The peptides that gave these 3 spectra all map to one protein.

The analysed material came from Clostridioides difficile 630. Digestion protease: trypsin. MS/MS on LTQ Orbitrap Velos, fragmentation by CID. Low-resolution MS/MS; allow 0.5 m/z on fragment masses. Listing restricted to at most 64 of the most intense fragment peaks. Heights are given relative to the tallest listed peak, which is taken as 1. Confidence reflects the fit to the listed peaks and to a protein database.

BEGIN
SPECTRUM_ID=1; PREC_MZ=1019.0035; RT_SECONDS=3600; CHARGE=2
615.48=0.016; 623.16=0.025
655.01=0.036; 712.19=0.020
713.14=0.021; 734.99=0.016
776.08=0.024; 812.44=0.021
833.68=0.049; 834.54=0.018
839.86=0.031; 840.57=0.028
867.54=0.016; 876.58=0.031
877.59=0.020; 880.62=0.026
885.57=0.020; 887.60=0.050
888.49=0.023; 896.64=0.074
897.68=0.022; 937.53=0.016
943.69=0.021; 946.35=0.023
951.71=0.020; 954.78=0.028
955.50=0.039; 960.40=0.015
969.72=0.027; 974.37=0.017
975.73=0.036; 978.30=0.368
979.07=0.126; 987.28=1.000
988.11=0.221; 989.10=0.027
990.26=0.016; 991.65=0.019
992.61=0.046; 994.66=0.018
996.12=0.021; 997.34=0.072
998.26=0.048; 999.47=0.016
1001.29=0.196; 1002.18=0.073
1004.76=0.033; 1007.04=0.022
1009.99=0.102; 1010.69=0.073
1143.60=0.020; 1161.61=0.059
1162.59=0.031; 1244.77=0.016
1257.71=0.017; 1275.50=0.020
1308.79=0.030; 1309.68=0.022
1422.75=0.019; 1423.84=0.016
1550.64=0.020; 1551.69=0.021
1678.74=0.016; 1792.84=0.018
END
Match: EIELEDRFENM(ox)GAQLVK [very high]
Annotated peaks:
1009.99 prec-H2O++
1161.61 b9
833.68 y14++
655.01 y11++
1162.59 b9 M+1
876.58 y8
1308.79 y11
954.78 y16++
1309.68 y11 M+1
1143.60 b9-H2O
1275.50 b10
877.59 y8 M+1
1422.75 b11
615.48 y6

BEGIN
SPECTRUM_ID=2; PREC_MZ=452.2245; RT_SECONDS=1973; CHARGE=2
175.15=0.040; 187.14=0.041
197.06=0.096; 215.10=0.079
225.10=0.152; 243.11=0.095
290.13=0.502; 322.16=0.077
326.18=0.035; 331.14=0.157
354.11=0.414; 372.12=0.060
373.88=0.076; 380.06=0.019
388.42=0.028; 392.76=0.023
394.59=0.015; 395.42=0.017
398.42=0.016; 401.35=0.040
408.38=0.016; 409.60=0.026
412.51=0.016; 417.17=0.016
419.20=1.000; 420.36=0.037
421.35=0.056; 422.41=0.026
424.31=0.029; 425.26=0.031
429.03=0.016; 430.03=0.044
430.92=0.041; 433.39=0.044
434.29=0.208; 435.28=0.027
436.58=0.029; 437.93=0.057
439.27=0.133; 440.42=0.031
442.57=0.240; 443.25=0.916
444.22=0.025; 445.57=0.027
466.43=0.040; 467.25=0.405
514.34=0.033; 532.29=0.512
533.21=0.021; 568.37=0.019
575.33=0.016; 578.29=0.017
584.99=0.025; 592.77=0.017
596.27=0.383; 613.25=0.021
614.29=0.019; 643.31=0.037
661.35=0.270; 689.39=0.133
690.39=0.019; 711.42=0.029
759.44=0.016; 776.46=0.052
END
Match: EIELEDR [very high]
Annotated peaks:
419.20 y3
443.25 prec-H2O++
532.29 y4
290.13 y2
354.11 b3-H2O
467.25 b4-H2O
596.27 b5-H2O
661.35 y5
331.14 y5++
225.10 b2-H2O
243.11 b2
215.10 a2
372.12 b3
175.15 y1
420.36 y3 M+1
643.31 y5-H2O
514.34 y4-H2O
533.21 y4 M+1

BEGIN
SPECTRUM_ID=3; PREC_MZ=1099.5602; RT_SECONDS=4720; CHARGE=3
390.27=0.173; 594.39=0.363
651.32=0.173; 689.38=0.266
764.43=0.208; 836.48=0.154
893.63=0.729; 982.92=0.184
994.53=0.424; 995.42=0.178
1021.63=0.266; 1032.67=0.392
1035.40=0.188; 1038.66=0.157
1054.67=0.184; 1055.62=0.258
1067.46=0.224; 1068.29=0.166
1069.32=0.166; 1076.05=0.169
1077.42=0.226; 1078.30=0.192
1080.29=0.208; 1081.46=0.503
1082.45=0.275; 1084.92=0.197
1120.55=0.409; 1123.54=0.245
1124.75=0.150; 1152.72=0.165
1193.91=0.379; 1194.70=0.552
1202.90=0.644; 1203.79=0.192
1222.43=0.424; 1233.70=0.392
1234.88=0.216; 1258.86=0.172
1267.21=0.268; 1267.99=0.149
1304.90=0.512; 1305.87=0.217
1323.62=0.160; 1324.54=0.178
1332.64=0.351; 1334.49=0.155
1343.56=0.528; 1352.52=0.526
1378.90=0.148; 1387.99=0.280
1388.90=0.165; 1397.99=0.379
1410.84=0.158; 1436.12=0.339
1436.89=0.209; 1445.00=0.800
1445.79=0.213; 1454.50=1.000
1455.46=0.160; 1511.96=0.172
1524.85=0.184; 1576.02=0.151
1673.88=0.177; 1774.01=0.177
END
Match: (pyro)-QIAINAGLEGAVIVQNVVNSEAETGFDALNEK [very high]
Annotated peaks:
1454.50 b29++
1445.00 y28++
893.63 y8 or b9
1202.90 y23++ or b24++
1194.70 y11
1352.52 y26++
1304.90 b26++
1222.43 b25-H2O++
994.53 y9
1120.55 b12
1233.70 b13
1032.67 y19++
1193.91 b24-H2O++ or y23-H2O++
1397.99 b28++
594.39 b6
1332.64 b14
1387.99 y27++
1267.21 y24++
1021.63 b11
689.38 y6
1123.54 y10
1234.88 b13 M+1
764.43 b8
1080.29 y20-H2O++
982.92 y18++
1524.85 y14
995.42 y9 M+1
1673.88 b17
390.27 y3
651.32 b7
1323.62 y12
1410.84 y13
836.48 y7
1576.02 b31++
1378.90 y27-H2O++

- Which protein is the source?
  Chaperonin GroEL (groEL, Q18CT5).

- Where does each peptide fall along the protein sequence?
  EIELEDR (58-64), EIELEDRFENMGAQLVK (58-74), QIAINAGLEGAVIVQNVVNSEAETGFDALNEK (452-483).

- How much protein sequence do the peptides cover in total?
  49 of 542 residues, which is 9%.